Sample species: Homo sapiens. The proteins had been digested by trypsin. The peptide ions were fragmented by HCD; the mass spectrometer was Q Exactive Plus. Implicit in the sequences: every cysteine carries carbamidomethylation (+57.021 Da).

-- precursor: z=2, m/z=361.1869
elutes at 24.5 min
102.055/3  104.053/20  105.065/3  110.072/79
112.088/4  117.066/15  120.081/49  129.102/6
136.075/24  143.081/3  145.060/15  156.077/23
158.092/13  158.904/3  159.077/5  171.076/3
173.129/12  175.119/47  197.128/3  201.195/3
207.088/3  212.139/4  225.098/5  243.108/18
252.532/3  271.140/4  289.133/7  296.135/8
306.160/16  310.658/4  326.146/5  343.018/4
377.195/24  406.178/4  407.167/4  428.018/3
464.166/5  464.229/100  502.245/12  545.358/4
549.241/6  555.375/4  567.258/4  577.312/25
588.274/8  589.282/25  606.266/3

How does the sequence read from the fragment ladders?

Neutral mass 720.359 Da (precursor m/z 361.1869, 2+).

y series, C-terminal end first, starting from the mass of water plus a proton (19.018):
y1 175.119: +156.101 = R
y2 306.160: +131.041 = M
y3 377.195: +71.035 = A
y4 464.229: +87.034 = S
y5 577.312: +113.083 = L/I
Mass difference, last y ion to MH+: 144.05 = possibly G + S

So far the sequence reads (144.05 Da)LSAMR, with masses in place of the unread parts. Any L could be I.

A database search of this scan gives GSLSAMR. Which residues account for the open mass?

- GS: calculated 144.053, observed 144.05
Peptide mass: 720.359 Da (calculated).

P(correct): 98%
Fragment assignments: 175.119 y(1), 306.160 y(2), 377.195 y(3), 464.229 y(4), 577.312 y(5), 145.060 b(2), 158.092 y(1)-NH3, 289.133 y(2)-NH3, 117.066 a(2), 159.077 SA internal, 104.053 imm. M, 112.088 imm. R-NH3